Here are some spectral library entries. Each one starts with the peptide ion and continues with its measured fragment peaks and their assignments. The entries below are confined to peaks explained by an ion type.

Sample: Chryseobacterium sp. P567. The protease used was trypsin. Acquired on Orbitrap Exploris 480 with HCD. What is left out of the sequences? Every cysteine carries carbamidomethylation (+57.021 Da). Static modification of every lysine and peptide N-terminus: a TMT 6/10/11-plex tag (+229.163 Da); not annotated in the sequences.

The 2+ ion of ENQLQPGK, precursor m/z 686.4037
230.170		41 "whole tag"
243.109		4 "int(NQ)"
331.218		8 "a(1)"
359.213		14 "b(1)"
376.276		17 "y(1)"
433.297		7 "y(2)"
473.255		12 "b(2)"
530.350		100 "y(3)"
573.318		14 "a(3)"
601.314		32 "b(3)"
640.398		6 "y(4)-H2O"
641.382		12 "y(4)-NH3"
658.411		13 "y(4)"
677.394		9 "prec-H2O++"
677.891		32 "prec-NH3++"
714.398		29 "b(4)"
771.492		10 "y(5)"
814.460		13 "a(5)"
825.431		3 "b(5)-NH3"
842.455		58 "b(5)"
882.522		2 "y(6)-NH3"
899.544		3 "y(6)"
1013.594		9 "y(7)"
Assignment confidence: confident, 99%

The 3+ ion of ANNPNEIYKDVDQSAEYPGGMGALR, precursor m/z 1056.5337
175.119		30 "y(1)"
230.170		52 "whole tag"
273.212		12 "a(1)"
301.207		19 "b(1)"
415.250		20 "b(2)"
501.298		16 "a(3)"
529.293		44 "b(3)"
661.347		7 "y(7)"
741.372		12 "y(8)-NH3"
751.921		20 "b(9)++"
758.397		49 "y(8)"
809.434		73 "b(10)++"
858.969		12 "b(11)++"
869.430		23 "b(6)"
907.970		8 "b(12)-NH3++"
916.482		100 "b(12)++"
921.460		36 "y(9)"
980.514		12 "b(13)++"
982.517		12 "b(7)"
1012.008		9 "y(17)++"
1024.026		12 "b(14)++"
1050.859		70 "prec-NH3+++"
1059.539		9 "b(15)++"
1093.541		14 "y(18)++"
1121.544		17 "y(11)"
1124.067		41 "b(16)++"
1145.576		9 "b(8)"
1150.080		10 "y(19)++"
1205.601		34 "b(17)++"
1208.569		18 "y(12)"
1319.613		13 "y(13)-NH3"
1320.152		32 "y(22)++"
1336.630		50 "y(13)"
1377.174		15 "y(23)++"
1434.193		14 "y(24)++"
1451.659		17 "y(14)"
1550.724		19 "y(15)"
1665.752		11 "y(16)"
Assignment confidence: confident, 99%

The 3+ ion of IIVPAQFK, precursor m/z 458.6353
120.081		25 "F immonium"
230.170		42 "whole tag"
297.156		7 "int(PAQ)"
315.259		7 "a(1)"
343.254		26 "b(1)"
376.276		51 "y(1)"
428.343		5 "a(2)"
456.338		65 "b(2)"
523.344		56 "y(2)"
527.413		6 "a(3)"
555.406		100 "b(3)"
634.376		19 "y(3)-NH3"
651.402		15 "y(3)"
695.503		4 "a(5)"
705.412		6 "y(4)-NH3"
722.439		10 "y(4)"
723.498		13 "b(5)"
Assignment confidence: confident, 99%

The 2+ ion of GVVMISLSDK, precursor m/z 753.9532
230.170		85 "whole tag"
259.197		4 "a(1)"
287.192		28 "b(1)"
358.265		34 "a(2)"
376.276		100 "y(1)"
386.260		65 "b(2)"
457.334		13 "a(3)"
485.329		65 "b(3)"
491.303		14 "y(2)"
578.335		31 "y(3)"
588.374		8 "a(4)"
616.369		87 "b(4)"
691.419		18 "y(4)"
701.459		10 "a(5)"
729.453		48 "b(5)"
744.947		17 "prec-H2O++"
760.440		3 "y(5)-H2O"
778.450		63 "y(5)"
798.473		8 "b(6)-H2O"
816.484		32 "b(6)"
891.534		30 "y(6)"
901.576		3 "a(7)"
911.557		9 "b(7)-H2O"
929.569		12 "b(7)"
1016.600		9 "b(8)"
1022.574		40 "y(7)"
1113.617		2 "b(9)-H2O"
1121.643		33 "y(8)"
1131.628		40 "b(9)"
1220.706		6 "y(9)"
Assignment confidence: confident, 99%